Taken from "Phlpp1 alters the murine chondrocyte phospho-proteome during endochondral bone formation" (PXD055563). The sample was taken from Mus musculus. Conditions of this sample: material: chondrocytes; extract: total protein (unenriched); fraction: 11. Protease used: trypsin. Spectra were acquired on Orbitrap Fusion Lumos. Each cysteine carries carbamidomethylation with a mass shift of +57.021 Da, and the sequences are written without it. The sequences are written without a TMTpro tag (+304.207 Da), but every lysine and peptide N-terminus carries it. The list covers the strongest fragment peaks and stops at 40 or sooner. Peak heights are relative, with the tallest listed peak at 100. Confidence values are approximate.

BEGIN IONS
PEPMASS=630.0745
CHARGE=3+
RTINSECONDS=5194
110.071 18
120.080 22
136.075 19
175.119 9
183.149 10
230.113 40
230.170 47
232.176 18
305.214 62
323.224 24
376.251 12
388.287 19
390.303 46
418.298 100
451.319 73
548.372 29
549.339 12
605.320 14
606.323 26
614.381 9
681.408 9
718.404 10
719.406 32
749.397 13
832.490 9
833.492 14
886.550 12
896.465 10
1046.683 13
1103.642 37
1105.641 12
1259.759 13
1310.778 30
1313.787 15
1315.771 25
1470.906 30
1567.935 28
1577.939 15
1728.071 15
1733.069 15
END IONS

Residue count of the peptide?
Its length is 8 residues.

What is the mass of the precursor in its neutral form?
It comes to 1887.202 Da, via (m/z − 1.00728) × 3.

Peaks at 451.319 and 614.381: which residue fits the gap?
The gap amounts to 163.062; the matching residue is tyrosine (Y) at residue mass 163.063.

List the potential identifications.
* LPIVDKYK, 0.98

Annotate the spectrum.
y1 (451.319); y2 (614.381); y3 (1046.683); y7 (1470.906); b1 (418.298); a1 (390.303); imm Y (136.075); tag ion (305.214)

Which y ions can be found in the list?
y1, y2, y3 and y7.

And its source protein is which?
Eukaryotic peptide chain release factor GTP-binding subunit ERF3B (Gspt2, Q149F3), residues 437 to 444 (other genes whose proteins hold it: 1).